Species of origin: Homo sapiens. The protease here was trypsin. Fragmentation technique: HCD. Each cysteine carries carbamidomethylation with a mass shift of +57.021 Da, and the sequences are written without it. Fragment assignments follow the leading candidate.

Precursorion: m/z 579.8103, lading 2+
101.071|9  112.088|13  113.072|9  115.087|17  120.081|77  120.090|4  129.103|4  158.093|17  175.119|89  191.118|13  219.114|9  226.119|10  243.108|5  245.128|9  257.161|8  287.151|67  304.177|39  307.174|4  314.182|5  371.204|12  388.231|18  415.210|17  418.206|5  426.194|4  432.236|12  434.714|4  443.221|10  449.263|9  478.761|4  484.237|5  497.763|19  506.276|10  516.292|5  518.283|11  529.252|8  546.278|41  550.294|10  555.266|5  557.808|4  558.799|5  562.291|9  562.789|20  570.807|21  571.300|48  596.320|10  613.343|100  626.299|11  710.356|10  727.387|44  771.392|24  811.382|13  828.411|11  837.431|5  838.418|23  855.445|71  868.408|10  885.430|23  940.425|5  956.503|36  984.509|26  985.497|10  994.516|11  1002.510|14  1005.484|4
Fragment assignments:
ion	m/z
imm(Q)	101.071
imm(R-17)	112.088
imm(F)	120.081
y1-17	158.093
y1	175.119
internal PQ	226.119
internal QN	243.108
y2-17	257.161
b2-17	287.151
b2	304.177
y6^2+	307.174
y3-17	314.182
y4-17	371.204
y4	388.231
b3-17	415.210
b3	432.236
b8^2+	443.221
b9-17^2+	484.237
y9-17^2+	497.763
y9^2+	506.276
y5	516.292
a4	518.283
b4-17	529.252
b4	546.278
prec-18^2+	570.807
prec-17^2+	571.300
y6-17	596.320
y6	613.343
y7-17	710.356
y7	727.387
b6	771.392
b7-17	811.382
b7	828.411
y8-17	838.418
y8	855.445
b8-17	868.408
b8	885.430
a9	956.503
b9	984.509
y9-17	994.516
Top candidate: FRQNPQGGVR
Chance of being right: 0.99
Formula: C49H79N19O14
Theoretical neutral mass: 1157.6054 Da
Backbone bonds with an ion: 9 of 9
Source protein: Acrosin (ACR, P10323)
Residues: 33-42
Taxon: Homo sapiens
Residues the ladder does not order: none